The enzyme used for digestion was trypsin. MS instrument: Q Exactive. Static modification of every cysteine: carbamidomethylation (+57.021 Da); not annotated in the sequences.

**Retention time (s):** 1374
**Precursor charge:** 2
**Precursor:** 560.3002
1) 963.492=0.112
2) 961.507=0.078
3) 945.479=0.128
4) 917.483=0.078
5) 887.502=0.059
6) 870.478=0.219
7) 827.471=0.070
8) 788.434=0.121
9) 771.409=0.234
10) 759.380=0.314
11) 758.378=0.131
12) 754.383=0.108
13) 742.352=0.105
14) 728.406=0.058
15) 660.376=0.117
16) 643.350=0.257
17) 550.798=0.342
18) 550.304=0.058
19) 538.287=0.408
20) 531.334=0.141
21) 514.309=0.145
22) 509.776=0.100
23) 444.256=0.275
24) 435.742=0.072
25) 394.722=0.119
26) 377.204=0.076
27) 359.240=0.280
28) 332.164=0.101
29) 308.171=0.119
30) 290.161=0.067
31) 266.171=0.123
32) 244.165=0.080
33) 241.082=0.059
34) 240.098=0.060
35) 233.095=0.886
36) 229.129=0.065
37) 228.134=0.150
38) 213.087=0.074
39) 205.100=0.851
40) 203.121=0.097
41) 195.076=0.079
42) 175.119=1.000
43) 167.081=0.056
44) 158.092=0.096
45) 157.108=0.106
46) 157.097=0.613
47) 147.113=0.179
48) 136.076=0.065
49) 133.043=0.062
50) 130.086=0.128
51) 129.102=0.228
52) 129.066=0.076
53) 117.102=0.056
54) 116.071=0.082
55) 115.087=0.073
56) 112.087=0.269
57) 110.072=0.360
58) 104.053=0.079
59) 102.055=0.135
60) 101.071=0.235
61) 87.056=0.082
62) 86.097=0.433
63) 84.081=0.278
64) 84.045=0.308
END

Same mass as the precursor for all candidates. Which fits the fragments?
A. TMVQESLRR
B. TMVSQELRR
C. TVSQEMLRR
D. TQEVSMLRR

A, namely TMVQESLRR. Totals of matched b and y ions: 12 for A, 9 for B, 3 for C and 3 for D.

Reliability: 99%
Assigned peaks: 175.119 y1 | 233.095 b2 | 205.100 a2 | 86.097 L/I immonium | 84.045 E-H2O immonium | 444.256 y7^2+ | 112.087 R-NH3 immonium | 643.350 y5-NH3 | 101.071 Q immonium | 771.409 y6-NH3 | 870.478 y7-NH3 | 228.134 VQ internal | 514.309 y4-NH3 | 531.334 y4 | 102.055 E immonium | 945.479 b8 | 266.171 y4^2+ | 788.434 y6 | 394.722 y6^2+ | 660.376 y5 | 157.108 y1-H2O | 332.164 b3 | 509.776 y8^2+ | 158.092 y1-NH3 | 104.053 M immonium | 917.483 a8 | 435.742 y7-NH3^2+ | 887.502 y7